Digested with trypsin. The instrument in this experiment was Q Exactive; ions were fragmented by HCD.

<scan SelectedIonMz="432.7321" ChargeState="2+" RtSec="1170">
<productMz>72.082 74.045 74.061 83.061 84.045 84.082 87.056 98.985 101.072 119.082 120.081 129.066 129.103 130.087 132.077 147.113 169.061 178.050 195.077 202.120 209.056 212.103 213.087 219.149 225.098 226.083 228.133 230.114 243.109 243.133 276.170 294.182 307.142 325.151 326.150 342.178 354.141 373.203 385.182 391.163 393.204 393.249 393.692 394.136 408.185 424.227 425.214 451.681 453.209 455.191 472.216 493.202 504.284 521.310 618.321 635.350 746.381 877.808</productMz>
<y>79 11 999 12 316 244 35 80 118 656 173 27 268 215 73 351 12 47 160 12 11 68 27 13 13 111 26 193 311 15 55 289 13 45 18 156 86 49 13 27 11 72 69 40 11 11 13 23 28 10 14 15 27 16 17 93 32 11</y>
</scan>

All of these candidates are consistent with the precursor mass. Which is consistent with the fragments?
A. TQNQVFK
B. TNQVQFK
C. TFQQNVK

A. b and y ions with a match: 7 for A, 3 for B and 1 for C.

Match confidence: 0.99
Assignments:
- a1+, 74.061
- y1+, 147.113
- immonium Q-NH3, 84.045
- internal-QN, 243.109
- y2+, 294.182
- y1-H2O+, 129.103
- immonium K-NH3, 84.082
- y1-NH3+, 130.087
- b2+, 230.114
- immonium F, 120.081
- internal-NQV, 342.178
- immonium Q, 101.072
- y5+, 635.350
- immonium V, 72.082
- y3+, 393.249
- b2-H2O+, 212.103
- y2-H2O+, 276.170
- immonium N, 87.056
- y6-NH3+, 746.381
- b2-NH3+, 213.087
- y4-NH3+, 504.284
- internal-QV, 228.133
- b3-H2O+, 326.150
- y5-NH3+, 618.321
- y4+, 521.310
- b4+, 472.216
- a2+, 202.120
- b4-NH3+, 455.191